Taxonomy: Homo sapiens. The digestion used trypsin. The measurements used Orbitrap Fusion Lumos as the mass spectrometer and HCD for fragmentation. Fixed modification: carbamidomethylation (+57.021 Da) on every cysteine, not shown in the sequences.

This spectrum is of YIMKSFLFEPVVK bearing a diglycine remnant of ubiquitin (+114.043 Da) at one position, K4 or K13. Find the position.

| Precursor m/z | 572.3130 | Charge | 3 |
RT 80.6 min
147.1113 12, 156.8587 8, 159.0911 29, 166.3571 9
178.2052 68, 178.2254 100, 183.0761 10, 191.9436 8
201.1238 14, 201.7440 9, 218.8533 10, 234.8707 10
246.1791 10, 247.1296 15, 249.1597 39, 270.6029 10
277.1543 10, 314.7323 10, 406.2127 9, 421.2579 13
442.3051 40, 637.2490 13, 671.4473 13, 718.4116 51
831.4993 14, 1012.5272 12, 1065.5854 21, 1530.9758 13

The modified site is K4, giving YIMK[+114.0429]SFLFEPVVK. Looking at y4 at 442.3051, y6 at 718.4116 and y9 at 1065.5854, the match is with K4, not with K13.

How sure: almost certain
Peak identities: 147.11 = y1; 246.18 = y2; 442.31 = y4; 718.41 = y6; 831.50 = y7; 1065.59 = y9; 277.15 = b2; 249.16 = a2